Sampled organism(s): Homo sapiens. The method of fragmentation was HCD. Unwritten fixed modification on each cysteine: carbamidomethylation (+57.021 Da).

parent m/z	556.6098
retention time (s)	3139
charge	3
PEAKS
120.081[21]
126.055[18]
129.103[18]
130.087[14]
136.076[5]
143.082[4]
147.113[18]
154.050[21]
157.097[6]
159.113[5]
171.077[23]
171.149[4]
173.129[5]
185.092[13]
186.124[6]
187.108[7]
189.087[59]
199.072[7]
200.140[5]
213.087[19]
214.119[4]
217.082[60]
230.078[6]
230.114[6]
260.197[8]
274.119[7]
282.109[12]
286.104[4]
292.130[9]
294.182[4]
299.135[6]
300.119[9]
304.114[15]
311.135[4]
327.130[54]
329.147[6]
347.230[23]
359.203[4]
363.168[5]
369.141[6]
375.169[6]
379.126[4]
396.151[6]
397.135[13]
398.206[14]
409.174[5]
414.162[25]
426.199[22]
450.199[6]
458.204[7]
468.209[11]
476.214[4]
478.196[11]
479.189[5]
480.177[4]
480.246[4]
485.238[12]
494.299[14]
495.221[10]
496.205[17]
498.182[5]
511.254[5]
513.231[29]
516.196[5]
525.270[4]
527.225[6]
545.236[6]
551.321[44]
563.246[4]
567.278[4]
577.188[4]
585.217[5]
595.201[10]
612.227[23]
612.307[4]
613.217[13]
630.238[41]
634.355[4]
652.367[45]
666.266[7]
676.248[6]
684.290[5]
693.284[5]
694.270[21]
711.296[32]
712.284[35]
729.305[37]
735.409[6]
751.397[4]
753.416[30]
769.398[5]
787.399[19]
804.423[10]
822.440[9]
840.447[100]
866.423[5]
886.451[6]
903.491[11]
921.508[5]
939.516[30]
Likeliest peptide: SESPDNVVSTTGFSIK
Confidence: high, 99%
PTMs: none; Elemental formula: C71H114N18O28; Calculated monoisotopic mass: 1666.8050 Da; Intensity explained: 68%; Protein match: ADP-ribosylation factor-like protein 15 (ARL15, Q9NXU5); Location: 54-69; Species: Homo sapiens; Order not fixed by the main ion series: S1-E2, P4-D5
Matched peaks: 120.081 (imm. F) | 129.103 (y_1-H2O+) | 130.087 (y_1-NH3+) | 147.113 (y_1+) | 157.097 (internal-SP-CO) | 159.113 (internal-VS-CO) | 185.092 (internal-SP) | 186.124 (internal-NV-CO) | 187.108 (internal-VS) | 189.087 (a_2+) | 199.072 (b_2-H2O+) | 213.087 (internal-PD) | 214.119 (internal-NV) | 217.082 (b_2+) | 230.078 (internal-DN) | 260.197 (y_2+) | 274.119 (internal-GFS-H2O) | 282.109 (internal-SPD-H2O) | 286.104 (b_3-H2O+) | 292.130 (internal-GFS) | 300.119 (internal-SPD) | 304.114 (b_3+) | 327.130 (internal-PDN) | 329.147 (internal-DNV) | 347.230 (y_3+) | 414.162 (internal-SPDN) | 426.199 (internal-PDNV) | 494.299 (y_4+) | 498.182 (b_5-H2O+) | 516.196 (b_5+) | 525.270 (internal-PDNVV) | 551.321 (y_5+) | 612.227 (b_6-H2O+) | 613.217 (b_6-NH3+) | 630.238 (b_6+) | 634.355 (y_6-H2O+) | 652.367 (y_6+) | 711.296 (b_7-H2O+) | 712.284 (b_7-NH3+) | 729.305 (b_7+) | 735.409 (y_7-H2O+) | 753.416 (y_7+) | 822.440 (y_8-H2O+) | 840.447 (y_8+) | 921.508 (y_9-H2O+) | 939.516 (y_9+)